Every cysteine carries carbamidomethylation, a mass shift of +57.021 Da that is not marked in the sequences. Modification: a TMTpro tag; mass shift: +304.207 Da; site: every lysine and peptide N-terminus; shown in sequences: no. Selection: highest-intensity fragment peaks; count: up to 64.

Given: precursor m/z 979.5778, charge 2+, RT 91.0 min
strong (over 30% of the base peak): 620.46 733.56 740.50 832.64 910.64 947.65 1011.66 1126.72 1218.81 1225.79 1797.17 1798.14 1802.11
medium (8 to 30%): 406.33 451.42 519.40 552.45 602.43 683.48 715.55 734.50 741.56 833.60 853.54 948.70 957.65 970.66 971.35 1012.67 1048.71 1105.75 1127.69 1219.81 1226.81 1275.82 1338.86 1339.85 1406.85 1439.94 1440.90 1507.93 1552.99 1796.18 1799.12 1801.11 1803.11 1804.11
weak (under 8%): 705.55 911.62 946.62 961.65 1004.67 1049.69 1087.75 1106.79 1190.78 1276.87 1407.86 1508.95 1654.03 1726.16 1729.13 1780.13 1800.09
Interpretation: TLTLVDTGIGMTK
Confidence in the match: about even, 50%
Lower-ranked matches: TLTIVDTGIGMTK [about even, 50%]
Assignments, taking the likeliest candidate: y(7) = 1011.66, b(6) = 947.65, y(4) = 740.50, y(9) = 1225.79, y(8) = 1126.72, b(5) = 832.64, b(9) = 1218.81, b(4) = 733.56, y(6) = 910.64, b(3) = 620.46, b(6) 13C = 948.70, y(10) = 1338.86, y(11) = 1439.94, y(2) = 552.45, y(7) 13C = 1012.67, b(8) = 1105.75, b(7) = 1048.71, prec-H2O++ = 970.66, b(4)-H2O = 715.55, y(12) = 1552.99, b(11) = 1406.85, b(10) = 1275.82, b(2) = 519.40, y(9) 13C = 1226.81, b(12) = 1507.93, y(1) = 451.42, b(9) 13C = 1219.81, y(4) 13C = 741.56, y(8) 13C = 1127.69, y(3) = 683.48, y(5) = 853.54, b(3)-H2O = 602.43, b(5) 13C = 833.60, b(1) = 406.33, y(10) 13C = 1339.85, y(11) 13C = 1440.90, b(4) 13C = 734.50, y(6) 13C = 911.62, a(4) = 705.55, b(8) 13C = 1106.79, a(9) = 1190.78, b(11) 13C = 1407.86, b(12) 13C = 1508.95, b(8)-H2O = 1087.75, b(10) 13C = 1276.87, b(7) 13C = 1049.69

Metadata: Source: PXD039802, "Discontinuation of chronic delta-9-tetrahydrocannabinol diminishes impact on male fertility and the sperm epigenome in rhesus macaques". Origin (species): Macaca mulatta. Recorded for this sample: run type: fraction series; material: seminal fluid; mixed conditions: pre-THC, moderate THC, heavy THC and post-discontinuation samples plus pooled reference. The sample was digested using trypsin. The instrument in this experiment was Orbitrap Fusion. Expect fragment mass errors of up to 0.5 m/z.